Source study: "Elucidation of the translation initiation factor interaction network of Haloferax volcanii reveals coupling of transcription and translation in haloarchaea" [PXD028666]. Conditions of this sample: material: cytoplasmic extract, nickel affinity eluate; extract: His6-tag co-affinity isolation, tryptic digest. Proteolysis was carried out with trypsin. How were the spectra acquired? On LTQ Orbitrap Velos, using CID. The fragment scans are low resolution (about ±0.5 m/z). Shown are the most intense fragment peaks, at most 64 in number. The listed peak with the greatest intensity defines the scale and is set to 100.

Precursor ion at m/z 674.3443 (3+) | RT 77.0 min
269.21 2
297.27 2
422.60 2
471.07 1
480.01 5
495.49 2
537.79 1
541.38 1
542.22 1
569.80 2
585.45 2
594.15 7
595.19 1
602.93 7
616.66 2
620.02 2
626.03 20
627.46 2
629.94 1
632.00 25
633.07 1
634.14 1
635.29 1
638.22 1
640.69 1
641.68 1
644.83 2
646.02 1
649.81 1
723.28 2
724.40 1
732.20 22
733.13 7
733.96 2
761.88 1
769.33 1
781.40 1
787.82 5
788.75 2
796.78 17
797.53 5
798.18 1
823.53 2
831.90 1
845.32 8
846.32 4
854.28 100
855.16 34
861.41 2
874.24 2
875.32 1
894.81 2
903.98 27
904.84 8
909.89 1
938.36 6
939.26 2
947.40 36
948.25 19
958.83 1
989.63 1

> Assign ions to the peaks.
422.60 y7^2+, 480.01 y8^2+, 594.15 y10^2+, 732.20 y12^2+, 796.78 y13^2+, 854.28 y14^2+, 602.93 y15^3+, 947.40 y16^2+, 632.00 y16^3+, 297.27 b4-18, 626.03 b17^3+ or y16-18^3+

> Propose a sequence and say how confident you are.
GASVDEFELDDRAKELVK (confident, 99%)

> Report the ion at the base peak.
m/z 854.28 is labelled y14^2+, which refers to the last 14 residues (DEFELDDRAKELVK), charge 2+.

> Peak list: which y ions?
y7, y8, y10, y12, y13, y14, y15 and y16.

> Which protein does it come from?
Lysine biosynthesis protein LysX (lysX, A0A558G954), residues 207 to 224.